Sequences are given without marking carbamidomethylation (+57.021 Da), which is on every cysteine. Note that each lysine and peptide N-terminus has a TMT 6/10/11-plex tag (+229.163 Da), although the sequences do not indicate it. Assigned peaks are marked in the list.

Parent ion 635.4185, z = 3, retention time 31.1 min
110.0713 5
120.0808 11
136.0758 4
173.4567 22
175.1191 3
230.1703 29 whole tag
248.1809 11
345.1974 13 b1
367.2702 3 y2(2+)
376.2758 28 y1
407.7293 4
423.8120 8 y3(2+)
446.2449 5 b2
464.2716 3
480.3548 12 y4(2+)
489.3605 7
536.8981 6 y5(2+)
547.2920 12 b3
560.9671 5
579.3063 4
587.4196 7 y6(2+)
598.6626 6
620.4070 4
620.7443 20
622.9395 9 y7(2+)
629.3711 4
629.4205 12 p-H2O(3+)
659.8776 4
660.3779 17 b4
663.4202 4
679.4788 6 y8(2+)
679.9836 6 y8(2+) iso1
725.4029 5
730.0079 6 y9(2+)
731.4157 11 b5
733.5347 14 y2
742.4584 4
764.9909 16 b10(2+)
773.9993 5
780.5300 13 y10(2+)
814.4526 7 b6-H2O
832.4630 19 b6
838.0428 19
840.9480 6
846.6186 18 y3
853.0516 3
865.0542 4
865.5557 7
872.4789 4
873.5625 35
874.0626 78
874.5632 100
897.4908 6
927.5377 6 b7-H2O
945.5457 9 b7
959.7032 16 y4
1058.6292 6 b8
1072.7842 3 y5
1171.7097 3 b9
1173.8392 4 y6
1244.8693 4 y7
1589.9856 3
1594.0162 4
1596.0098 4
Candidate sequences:
1. DTTIATILLKK | almost certain
Formula: C79[13C]12H161N16[15N]3O23; Monoisotopic mass: 1903.2326 Da; Mass error: +0.5 ppm; Matched intensity: 45%; Bonds covered: 10 of 10; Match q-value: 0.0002; Species: Homo sapiens

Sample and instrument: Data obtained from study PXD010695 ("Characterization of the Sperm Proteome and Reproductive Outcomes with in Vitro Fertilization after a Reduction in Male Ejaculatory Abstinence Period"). Organism of origin: Homo sapiens. Digestion was done with trypsin. Acquisition details: instrument Orbitrap Fusion, fragmentation HCD.